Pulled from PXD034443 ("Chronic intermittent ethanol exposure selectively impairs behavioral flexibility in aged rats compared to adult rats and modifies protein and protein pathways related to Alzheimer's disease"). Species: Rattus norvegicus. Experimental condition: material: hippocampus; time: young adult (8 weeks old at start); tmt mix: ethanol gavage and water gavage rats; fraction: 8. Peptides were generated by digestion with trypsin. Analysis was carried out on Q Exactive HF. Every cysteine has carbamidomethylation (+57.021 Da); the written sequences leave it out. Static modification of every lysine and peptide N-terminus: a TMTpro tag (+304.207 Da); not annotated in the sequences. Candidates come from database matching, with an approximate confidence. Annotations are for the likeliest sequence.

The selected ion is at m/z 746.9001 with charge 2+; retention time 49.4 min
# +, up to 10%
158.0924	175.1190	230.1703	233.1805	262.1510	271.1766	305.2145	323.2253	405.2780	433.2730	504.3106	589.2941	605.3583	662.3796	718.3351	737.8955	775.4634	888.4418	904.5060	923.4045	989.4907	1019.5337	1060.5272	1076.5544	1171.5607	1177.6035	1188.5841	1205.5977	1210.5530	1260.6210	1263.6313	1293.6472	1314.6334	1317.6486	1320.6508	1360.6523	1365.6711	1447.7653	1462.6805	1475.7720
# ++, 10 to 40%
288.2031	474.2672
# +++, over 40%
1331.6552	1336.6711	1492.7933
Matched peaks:
* 175.1190 = y1
* 288.2031 = y2
* 474.2672 = y4
* 589.2941 = y5
* 718.3351 = y6
* 888.4418 = y8
* 989.4907 = y9
* 1060.5272 = y10
* 433.2730 = b1
* 504.3106 = b2
* 605.3583 = b3
* 662.3796 = b4
* 775.4634 = b5
* 904.5060 = b6
* 1019.5337 = b7
* 1076.5544 = b8
* 1205.5977 = b9
* 158.0924 = y1-17
* 271.1766 = y2-17
* 405.2780 = a1
* 1177.6035 = a9
* 737.8955 = parent-18^2
* 1492.7933 = parent
* 305.2145 = tag ion
Sequences that fit:
1. QATGIEDGELR | high
Calculated monoisotopic mass: 1491.7854 Da
Error: +0.2 ppm
Backbone bonds with an ion: 10 of 10
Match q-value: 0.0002
Protein match: Cullin-4B (Cul4b, A6JMK5)
Residues: 827-837
Neutral mass: 1491.786 Da